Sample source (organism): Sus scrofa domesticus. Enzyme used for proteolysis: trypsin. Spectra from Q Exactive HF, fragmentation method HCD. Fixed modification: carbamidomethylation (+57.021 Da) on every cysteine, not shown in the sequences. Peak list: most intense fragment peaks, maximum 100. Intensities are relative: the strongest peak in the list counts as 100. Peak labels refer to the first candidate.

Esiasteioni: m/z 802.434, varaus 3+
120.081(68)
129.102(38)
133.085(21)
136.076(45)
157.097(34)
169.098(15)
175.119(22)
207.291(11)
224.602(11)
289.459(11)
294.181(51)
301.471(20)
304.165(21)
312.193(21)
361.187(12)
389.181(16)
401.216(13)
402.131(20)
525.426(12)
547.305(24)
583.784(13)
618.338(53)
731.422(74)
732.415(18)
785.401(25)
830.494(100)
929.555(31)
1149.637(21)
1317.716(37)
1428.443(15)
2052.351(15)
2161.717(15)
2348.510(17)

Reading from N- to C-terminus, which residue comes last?
It is arginine (R).

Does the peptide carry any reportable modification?
Yes, modified as follows: carbamylation on the N-terminus.

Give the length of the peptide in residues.
The peptide has 22 residues.

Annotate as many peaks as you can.
175.119: y1 +R, 547.305: y4 +CLV, 618.338: y5 +A, 731.422: y6 +I, 830.494: y7 +V, 929.555: y8 +V, 1149.637: y10 +GY, 1317.716: y12 +PA, 157.097: b1 +(+43.01)-I, 304.165: b2 +F, 401.216: b3 +P, 129.102: a1, 169.098: int PA, 294.181: int PLT-H2O, 312.193: int PLT, 389.181: int PAGY, 120.081: Imm-F, 136.076: Imm-Y

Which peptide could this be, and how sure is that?
(+43.01)-IFPLTLGSSEPAGYVVIACLVR (probable, 90%)

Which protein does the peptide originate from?
IgM (A0A480QMR6), residues 47 to 68; number of other genes with the same peptide: 6.

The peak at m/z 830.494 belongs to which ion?
That's y7 at m/z 830.494, in other words the last 7 residues (VIACLVR), charge 1+.

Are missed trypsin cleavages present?
No site was missed.

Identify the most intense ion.
The signal at m/z 830.494 is annotated y7: the last 7 residues (VIACLVR), charge 1+.